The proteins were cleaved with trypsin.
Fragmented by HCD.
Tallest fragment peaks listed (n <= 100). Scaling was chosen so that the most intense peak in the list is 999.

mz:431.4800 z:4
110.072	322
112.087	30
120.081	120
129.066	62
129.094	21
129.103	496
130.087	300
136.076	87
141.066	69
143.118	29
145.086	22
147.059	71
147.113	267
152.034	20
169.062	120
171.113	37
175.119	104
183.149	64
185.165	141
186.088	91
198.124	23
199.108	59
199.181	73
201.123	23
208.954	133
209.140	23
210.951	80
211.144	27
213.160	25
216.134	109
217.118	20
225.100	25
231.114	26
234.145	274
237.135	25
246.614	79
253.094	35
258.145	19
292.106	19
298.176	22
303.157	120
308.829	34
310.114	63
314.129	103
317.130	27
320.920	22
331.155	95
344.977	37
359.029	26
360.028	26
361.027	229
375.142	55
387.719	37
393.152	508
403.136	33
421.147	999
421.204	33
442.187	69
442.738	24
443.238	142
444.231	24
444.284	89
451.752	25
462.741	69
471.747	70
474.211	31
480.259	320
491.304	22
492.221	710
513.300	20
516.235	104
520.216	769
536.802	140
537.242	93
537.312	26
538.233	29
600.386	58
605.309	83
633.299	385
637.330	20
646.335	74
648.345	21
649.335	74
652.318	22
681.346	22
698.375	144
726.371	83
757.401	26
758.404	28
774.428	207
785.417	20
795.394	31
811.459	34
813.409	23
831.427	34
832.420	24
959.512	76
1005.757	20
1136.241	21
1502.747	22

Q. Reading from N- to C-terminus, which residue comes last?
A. It is lysine (K).

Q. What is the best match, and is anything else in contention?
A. EGDHVIIGQC(+71.04)RPLSK, 0.90

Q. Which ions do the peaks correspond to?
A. 110.072 = imm(H) | 112.087 = imm(R-17) | 129.103 = y1-18 | 130.087 = y1-17 | 143.118 = int. IG-28 | 147.113 = y1 | 169.062 = b2-18 | 171.113 = int. IG | 183.149 = int. PL-28 | 185.165 = int. VI-28 | 186.088 = int. GQ | 201.123 = int. LS | 209.140 = int. HV-28 | 211.144 = int. PL | 213.160 = int. VI | 216.134 = y2-18 | 217.118 = y2-17 | 225.100 = int. DH-28 | 234.145 = y2 | 237.135 = int. HV | 253.094 = int. DH | 298.176 = int. PLS | 310.114 = int. GDH | 331.155 = int. C(+71.04)R | 387.719 = y6^2 | 421.147 = b4-18 | 442.738 = y7-18^2 | 443.238 = y7-17^2 | 444.284 = y4 | 451.752 = y7^2 | 471.747 = y8-17^2 | 480.259 = y8^2 | 516.235 = int. GQC(+71.04)R | 520.216 = b5-18 | 536.802 = y9^2 | 538.233 = b5 | 600.386 = y5 | 633.299 = b6-18 | 757.401 = y6-17 | 774.428 = y6 | 959.512 = y8